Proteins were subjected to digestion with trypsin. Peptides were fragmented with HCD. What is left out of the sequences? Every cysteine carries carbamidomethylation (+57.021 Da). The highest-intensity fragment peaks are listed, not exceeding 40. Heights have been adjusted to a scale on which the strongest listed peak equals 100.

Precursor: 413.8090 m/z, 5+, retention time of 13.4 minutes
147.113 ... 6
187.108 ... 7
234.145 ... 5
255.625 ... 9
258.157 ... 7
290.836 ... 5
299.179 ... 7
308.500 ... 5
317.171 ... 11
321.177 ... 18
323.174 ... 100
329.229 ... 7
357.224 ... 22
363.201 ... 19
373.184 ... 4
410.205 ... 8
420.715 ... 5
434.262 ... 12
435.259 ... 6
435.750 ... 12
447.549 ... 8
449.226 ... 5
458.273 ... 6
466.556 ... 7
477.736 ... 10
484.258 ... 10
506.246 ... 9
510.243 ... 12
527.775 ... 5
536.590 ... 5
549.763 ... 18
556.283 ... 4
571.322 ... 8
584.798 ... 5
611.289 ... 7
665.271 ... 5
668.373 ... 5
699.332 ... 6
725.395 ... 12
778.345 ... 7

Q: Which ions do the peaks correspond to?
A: b8+++ 323.174, b3 357.224, y7++ 363.201, y3 321.177, y12++ 549.763, y4 434.262, y7 725.395, int HRTN(+0.98) 510.243, y10++ 477.736, b8++ 484.258, y11++ 506.246, y5 571.322, b13+++ 447.549, precursor-H2O^5 410.205, a3 329.229, b2 258.157, b14+++ 466.556, b4 458.273, b14++ 699.332, y1 147.113, b11++ 584.798, y6 668.373, y9++ 449.226, y8++ 420.715, b9++ 527.775, y16+++ 536.590, y2 234.145, int RTN(+0.98) 373.184, b10++ 556.283

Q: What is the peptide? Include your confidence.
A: RTVTHRTN(+0.98)SGGGDGPHISSK [99%]

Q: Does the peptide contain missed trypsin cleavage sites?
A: The missed-cleavage count is 2, with no cut after R1 and R6.

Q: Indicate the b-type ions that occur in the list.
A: b2, b3, b4, b8, b9, b10, b11, b13 and b14.

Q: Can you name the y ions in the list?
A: y1, y2, y3, y4, y5, y6, y7, y8, y9, y10, y11, y12 and y16.

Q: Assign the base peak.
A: The identity of the m/z 323.174 peak is b8+++: the first 8 residues (RTVTHRTN), charge 3+.